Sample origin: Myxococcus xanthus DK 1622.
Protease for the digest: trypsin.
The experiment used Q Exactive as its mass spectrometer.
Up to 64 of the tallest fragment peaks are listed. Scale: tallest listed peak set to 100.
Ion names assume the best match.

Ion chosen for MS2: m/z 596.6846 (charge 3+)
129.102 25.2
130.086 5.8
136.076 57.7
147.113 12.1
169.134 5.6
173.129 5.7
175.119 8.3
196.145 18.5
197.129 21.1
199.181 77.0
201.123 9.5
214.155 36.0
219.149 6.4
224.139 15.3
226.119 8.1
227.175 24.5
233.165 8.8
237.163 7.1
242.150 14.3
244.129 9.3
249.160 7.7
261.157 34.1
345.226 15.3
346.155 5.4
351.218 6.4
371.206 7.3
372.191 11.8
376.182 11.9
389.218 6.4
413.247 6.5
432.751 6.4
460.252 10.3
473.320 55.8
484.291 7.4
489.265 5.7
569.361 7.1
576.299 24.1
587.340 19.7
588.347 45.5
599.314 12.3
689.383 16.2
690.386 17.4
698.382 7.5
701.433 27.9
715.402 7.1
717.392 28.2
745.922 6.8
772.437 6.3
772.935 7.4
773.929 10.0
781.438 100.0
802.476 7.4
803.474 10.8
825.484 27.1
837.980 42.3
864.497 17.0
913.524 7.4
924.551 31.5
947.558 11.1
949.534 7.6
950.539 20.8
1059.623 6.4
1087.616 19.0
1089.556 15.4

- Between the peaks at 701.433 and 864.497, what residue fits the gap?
  The spacing of 163.064 matches tyrosine (Y), whose residue mass is 163.063.

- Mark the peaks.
  y(1)-H2O (129.102), y(1)-NH3 (130.086), immonium Y (136.076), y(1) (147.113), a(2) (199.181), b(2) (227.175), y(4)(2+) (237.163), y(6)(2+) (351.218), b(7)(2+) (413.247), y(7)(2+) (432.751), y(4) (473.320), y(5) (588.347), y(6) (701.433), y(12)(2+) (745.922), y(13)-H2O(2+) (772.437), y(13)-H2O(2+) isotope (772.935), y(13)(2+) (781.438), b(7) (825.484), y(14)(2+) (837.980), y(7) (864.497), b(8) (924.551), a(9) (1059.623), b(9) (1087.616)

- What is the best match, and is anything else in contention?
  LLAERIEVYLDGLRK (prob. 99%)
Probably mixed in: QLFLLSIDNK/2 at m/z 595.84, with b(2) (242.150), y(2) (261.157), y(3) (376.182), b(3) (389.218), y(4) (489.265), y(5) (576.299), y(6) (689.383), y(8) (949.534)